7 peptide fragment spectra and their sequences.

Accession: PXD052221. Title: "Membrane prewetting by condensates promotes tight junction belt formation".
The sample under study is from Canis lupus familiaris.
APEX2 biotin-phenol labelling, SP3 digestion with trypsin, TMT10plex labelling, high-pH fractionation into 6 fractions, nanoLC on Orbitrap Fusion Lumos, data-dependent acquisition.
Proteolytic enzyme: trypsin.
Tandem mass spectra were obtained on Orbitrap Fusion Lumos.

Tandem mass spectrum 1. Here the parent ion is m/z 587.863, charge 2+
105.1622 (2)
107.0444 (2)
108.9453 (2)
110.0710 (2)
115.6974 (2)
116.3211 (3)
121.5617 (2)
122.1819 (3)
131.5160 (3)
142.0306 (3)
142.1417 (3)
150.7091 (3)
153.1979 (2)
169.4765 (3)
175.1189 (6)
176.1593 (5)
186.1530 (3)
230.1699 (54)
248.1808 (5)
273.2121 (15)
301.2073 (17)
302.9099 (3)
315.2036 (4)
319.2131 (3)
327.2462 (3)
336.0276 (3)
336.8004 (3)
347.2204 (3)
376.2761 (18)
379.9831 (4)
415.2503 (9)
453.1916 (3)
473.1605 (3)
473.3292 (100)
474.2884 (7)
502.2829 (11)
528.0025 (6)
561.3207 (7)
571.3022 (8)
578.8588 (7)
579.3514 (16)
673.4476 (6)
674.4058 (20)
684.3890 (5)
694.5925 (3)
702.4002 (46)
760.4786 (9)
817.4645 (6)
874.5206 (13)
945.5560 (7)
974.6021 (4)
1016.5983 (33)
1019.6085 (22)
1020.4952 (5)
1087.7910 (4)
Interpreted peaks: 473.33: y2, 230.17: intact tag, 702.40: b5, 674.41: a5, 376.28: y1, 301.21: b1, 579.35: precursor-NH3++, 273.21: a1, 874.52: y6, 502.28: b3, 415.25: b2, 760.48: y5, 571.30: b4-H2O, 578.86: precursor-H2O++, 474.29: a3, 673.45: y4, 684.39: b5-H2O
Potential peptides:
  (+229.16)-ANSSLPK(+229.16), very high, 98%
Modified residues: a TMT 6/10/11-plex tag on the N-terminus and a TMT 6/10/11-plex tag on K7
Elemental formula: C46[13C]8H93N11[15N]2O15
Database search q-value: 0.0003
Taxon: Canis lupus
Measured neutral mass: 1173.711 Da
Order taken from the database: S4-L5

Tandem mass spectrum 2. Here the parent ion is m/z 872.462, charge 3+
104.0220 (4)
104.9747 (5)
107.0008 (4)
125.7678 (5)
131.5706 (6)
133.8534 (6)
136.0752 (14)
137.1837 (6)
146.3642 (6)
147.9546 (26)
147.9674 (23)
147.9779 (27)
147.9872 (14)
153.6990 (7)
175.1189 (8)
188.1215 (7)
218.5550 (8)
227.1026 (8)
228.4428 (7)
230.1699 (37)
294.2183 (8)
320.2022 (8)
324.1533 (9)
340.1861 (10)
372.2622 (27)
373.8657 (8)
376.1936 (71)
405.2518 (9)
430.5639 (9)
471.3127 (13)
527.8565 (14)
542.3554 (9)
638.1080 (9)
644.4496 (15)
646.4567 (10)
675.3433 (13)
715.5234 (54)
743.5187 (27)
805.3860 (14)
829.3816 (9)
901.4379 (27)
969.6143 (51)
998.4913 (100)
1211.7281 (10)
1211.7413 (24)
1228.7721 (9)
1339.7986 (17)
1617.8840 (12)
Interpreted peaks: 998.49: y10, 376.19: y4, 715.52: a3, 969.61: b5, 230.17: intact tag, 372.26: b3++, 901.44: y9, 743.52: b3, 1211.74: b7, 1339.80: b8, 644.45: b2, 136.08: Y immonium, 675.34: y7, 1617.88: b10, 340.19: internal PEL, 324.15: internal PPE, 294.22: b1++, 227.10: internal PE, 175.12: y1
Potential peptides:
  (+229.16)-K(+229.16)GVPELEQYDPPELADGSGR, very high, 99%
Modified residues: a TMT 6/10/11-plex tag on the N-terminus and a TMT 6/10/11-plex tag on K1
Elemental formula: C109[13C]8H185N27[15N]2O38
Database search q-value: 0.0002
Taxon: Canis lupus
Measured neutral mass: 2614.364 Da
Order taken from the database: P4-E5, L6-E7, Y9-D10, P12-E13, L14-D16, G17-G19

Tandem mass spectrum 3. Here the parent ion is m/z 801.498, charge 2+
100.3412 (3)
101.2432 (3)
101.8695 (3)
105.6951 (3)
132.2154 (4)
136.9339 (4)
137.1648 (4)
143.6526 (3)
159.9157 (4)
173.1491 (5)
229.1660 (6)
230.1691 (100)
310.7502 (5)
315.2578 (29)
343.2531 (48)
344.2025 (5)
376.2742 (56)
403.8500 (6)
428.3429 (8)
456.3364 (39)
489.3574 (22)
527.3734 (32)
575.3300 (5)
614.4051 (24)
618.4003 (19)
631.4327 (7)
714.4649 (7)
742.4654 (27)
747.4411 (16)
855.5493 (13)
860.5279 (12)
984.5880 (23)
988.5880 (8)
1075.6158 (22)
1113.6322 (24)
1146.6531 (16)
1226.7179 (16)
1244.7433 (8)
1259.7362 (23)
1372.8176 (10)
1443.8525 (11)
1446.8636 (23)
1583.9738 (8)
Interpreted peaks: 230.17: intact tag, 376.27: y1, 343.25: b1, 456.34: b2, 527.37: b3, 315.26: a1, 742.47: b5, 1113.63: b8, 614.41: b4, 984.59: b7, 1259.74: y9, 489.36: y2, 1075.62: y7, 618.40: y3, 1146.65: y8, 1226.72: b9, 747.44: y4, 855.55: b6, 860.53: y5, 428.34: a2, 988.59: y6, 714.46: a5
Potential peptides:
  (+229.16)-LLASQLEEIK(+229.16), very high, 99%
Modified residues: a TMT 6/10/11-plex tag on the N-terminus and a TMT 6/10/11-plex tag on K10
Elemental formula: C67[13C]8H130N14[15N]2O21
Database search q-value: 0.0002
Measured neutral mass: 1600.981 Da
Order taken from the database: none

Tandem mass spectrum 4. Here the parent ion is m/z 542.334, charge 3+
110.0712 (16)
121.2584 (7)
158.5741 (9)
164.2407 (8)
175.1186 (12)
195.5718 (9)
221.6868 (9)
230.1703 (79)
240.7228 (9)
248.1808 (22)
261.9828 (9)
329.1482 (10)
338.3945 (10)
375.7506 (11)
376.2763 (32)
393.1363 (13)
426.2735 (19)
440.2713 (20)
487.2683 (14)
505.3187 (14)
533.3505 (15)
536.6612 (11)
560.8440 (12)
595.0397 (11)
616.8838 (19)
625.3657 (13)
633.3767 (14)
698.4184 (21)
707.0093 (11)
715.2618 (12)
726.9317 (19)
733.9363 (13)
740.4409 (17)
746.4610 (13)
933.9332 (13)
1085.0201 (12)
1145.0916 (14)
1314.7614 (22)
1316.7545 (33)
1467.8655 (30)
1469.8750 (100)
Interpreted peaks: 230.17: intact tag, 376.28: y1, 440.27: b3++, 616.88: y6++, 633.38: y3, 505.32: y2, 625.37: b6++, 746.46: y4, 560.84: b5++, 536.66: precursor-NH3+++, 375.75: b2++
Potential peptides:
  (+229.16)-YK(+229.16)ELQEK(+229.16), very high, 99%
Modified residues: a TMT 6/10/11-plex tag on the N-terminus, a TMT 6/10/11-plex tag on K2 and a TMT 6/10/11-plex tag on K7
Elemental formula: C66[13C]12H128N13[15N]3O20
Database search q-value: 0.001
Taxon: Canis lupus
Measured neutral mass: 1623.980 Da
Order taken from the database: none

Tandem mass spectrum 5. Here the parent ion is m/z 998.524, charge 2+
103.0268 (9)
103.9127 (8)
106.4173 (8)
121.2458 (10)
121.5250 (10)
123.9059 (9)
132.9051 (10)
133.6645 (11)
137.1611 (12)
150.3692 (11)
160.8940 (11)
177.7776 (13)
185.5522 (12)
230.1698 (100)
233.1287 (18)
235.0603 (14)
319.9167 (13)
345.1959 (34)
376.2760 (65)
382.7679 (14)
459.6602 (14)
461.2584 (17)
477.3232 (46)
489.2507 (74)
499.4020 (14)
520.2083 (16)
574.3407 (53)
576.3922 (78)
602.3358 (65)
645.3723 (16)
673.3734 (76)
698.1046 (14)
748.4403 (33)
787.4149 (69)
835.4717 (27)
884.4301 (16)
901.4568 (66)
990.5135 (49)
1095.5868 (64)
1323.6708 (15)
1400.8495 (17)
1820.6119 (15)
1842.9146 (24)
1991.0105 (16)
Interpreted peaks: 230.17: intact tag, 576.39: y3, 673.37: b5, 489.25: b3, 787.41: b6, 901.46: b7, 602.34: b4, 376.28: y1, 1095.59: y8, 574.34: a4, 477.32: y2, 345.20: b1, 748.44: y5, 835.47: y6, 461.26: a3, 884.43: b7-NH3, 645.37: a5, 1323.67: y10
Potential peptides:
  (+229.16)-DGSLANNPYSGDVTK(+229.16), very high, 99%
Modified residues: a TMT 6/10/11-plex tag on the N-terminus and a TMT 6/10/11-plex tag on K15
Elemental formula: C80[13C]8H140N20[15N]2O30
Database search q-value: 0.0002
Taxon: Canis lupus
Measured neutral mass: 1995.033 Da
Order taken from the database: G2-S3, P8-Y9, G11-D12

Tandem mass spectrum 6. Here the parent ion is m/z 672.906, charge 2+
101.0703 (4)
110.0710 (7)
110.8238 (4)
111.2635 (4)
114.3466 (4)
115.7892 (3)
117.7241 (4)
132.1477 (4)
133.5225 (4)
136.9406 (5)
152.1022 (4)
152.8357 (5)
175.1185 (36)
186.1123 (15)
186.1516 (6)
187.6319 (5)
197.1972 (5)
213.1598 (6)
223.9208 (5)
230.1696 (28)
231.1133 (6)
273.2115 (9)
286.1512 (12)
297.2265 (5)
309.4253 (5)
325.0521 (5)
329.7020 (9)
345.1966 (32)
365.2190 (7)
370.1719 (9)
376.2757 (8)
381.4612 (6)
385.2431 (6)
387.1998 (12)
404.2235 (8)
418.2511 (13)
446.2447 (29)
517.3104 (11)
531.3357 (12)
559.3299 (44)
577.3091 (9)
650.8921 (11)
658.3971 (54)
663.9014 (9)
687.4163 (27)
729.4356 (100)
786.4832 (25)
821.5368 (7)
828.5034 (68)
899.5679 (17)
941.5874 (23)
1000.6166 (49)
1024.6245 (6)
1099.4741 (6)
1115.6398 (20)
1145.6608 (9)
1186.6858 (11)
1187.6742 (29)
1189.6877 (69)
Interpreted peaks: 729.44: b5, 828.50: b6, 658.40: b4, 1000.62: y9, 559.33: b3, 175.12: y1, 345.20: b1, 446.24: b2, 230.17: intact tag, 687.42: y6, 786.48: y7, 941.59: b7, 899.57: y8, 418.25: a2, 387.20: y3-NH3, 286.15: y2-NH3, 531.34: a3, 517.31: y4, 663.90: precursor-H2O++, 404.22: y3, 1024.62: b8-H2O, 385.24: internal TLVA, 213.16: internal LV, 101.07: Q immonium
Potential peptides:
  (+229.16)-DTLVAVLTQR, very high, 99%
Modified residues: a TMT 6/10/11-plex tag on the N-terminus
Elemental formula: C56[13C]4H106N15[15N]O18
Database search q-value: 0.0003
Taxon: Canis lupus
Measured neutral mass: 1343.797 Da
Order taken from the database: T8-Q9

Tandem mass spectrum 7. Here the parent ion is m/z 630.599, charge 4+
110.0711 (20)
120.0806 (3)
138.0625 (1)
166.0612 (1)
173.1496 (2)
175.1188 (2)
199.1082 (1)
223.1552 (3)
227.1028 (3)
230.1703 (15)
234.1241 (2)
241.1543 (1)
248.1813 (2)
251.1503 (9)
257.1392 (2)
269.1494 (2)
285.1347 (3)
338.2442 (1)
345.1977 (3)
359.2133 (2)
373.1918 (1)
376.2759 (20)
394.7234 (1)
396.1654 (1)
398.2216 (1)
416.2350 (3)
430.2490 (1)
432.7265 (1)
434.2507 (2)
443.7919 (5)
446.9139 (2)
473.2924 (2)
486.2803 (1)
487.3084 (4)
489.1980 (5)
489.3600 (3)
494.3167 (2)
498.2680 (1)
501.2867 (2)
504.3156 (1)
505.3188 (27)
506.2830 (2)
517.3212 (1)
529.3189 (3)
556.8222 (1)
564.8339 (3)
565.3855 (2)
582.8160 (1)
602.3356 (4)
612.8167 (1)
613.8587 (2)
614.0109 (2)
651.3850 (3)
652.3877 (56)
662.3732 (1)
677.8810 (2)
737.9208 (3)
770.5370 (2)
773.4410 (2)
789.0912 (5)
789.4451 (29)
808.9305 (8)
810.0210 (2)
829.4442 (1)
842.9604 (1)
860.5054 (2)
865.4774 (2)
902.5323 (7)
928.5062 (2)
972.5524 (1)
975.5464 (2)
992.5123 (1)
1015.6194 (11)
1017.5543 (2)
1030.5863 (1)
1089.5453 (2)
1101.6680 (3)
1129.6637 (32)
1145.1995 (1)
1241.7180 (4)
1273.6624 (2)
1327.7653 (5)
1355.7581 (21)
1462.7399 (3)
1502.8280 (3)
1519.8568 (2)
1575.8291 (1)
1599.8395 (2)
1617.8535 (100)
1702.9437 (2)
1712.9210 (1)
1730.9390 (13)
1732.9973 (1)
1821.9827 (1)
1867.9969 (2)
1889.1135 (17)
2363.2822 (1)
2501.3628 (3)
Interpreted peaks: 1617.85: b10, 652.39: y3, 1129.66: b6, 789.45: y4, 505.32: y2, 1355.76: b8, 110.07: H immonium, 376.28: y1, 230.17: intact tag, 1730.94: b11, 1015.62: b5, 251.15: internal LH, 902.53: y5, 443.79: b4++, 489.20: internal PEFD, 1327.77: a8, 487.31: y2-H2O, 529.32: b3, 1502.83: b9, 120.08: F immonium, 227.10: internal PE, 416.24: b2, 345.20: b1, 285.13: internal HF, 1101.67: a6, 223.16: internal LH-CO, 1599.84: b10-H2O, 1702.94: a11, 1868.00: b12, 1017.55: y6, 257.14: internal HF-CO, 613.86: b7++, 582.82: y7++, 398.22: b2-H2O, 556.82: b6-NH3++, 1712.92: b11-H2O, 199.11: internal PE-CO
Potential peptides:
  (+229.16)-DAIK(+229.16)ENPEFDLHFEK(+229.16), very high, 99%
Modified residues: a TMT 6/10/11-plex tag on the N-terminus, a TMT 6/10/11-plex tag on K4 and a TMT 6/10/11-plex tag on K15
Elemental formula: C107[13C]12H182N23[15N]3O33
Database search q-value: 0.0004
Taxon: Canis lupus
Measured neutral mass: 2518.367 Da
Order taken from the database: none